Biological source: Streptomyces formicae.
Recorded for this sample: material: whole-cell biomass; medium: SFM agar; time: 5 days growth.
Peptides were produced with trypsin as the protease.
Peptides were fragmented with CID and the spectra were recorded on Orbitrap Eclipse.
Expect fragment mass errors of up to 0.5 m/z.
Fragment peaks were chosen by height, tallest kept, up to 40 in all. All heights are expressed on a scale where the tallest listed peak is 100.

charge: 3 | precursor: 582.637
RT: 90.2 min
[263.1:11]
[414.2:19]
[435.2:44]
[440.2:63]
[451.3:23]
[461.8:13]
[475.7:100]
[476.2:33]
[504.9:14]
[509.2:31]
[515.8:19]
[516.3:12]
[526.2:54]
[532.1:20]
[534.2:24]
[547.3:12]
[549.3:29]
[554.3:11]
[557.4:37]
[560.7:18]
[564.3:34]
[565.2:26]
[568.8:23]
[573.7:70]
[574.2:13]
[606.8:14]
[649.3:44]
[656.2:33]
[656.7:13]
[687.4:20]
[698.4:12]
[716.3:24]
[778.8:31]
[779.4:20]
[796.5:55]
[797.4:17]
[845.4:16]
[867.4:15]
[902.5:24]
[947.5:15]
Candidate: (tmtpro)-APWGYAFDVPYR
P(correct): 99%
Chemical formula: C79[13C]7H117N17[15N]2O20 | Calculated mass: 1744.8898 Da | Share of listed intensity explained: 41% | Backbone bonds with an ion: 6 of 11 | From protein: Uncharacterized protein (KY5_0160c, A0A291Q100) | Location: 103-114 | Organism: Streptomyces formicae
Ions assigned:
435.2 y3
534.2 y4
649.3 y5
796.5 y6
867.4 y7
515.8 y8^2
716.3 b4
475.7 b6^2
549.3 b7^2
606.8 b8^2
656.2 b9^2
779.4 y6-NH3
698.4 b4-H2O
797.4 y6 13C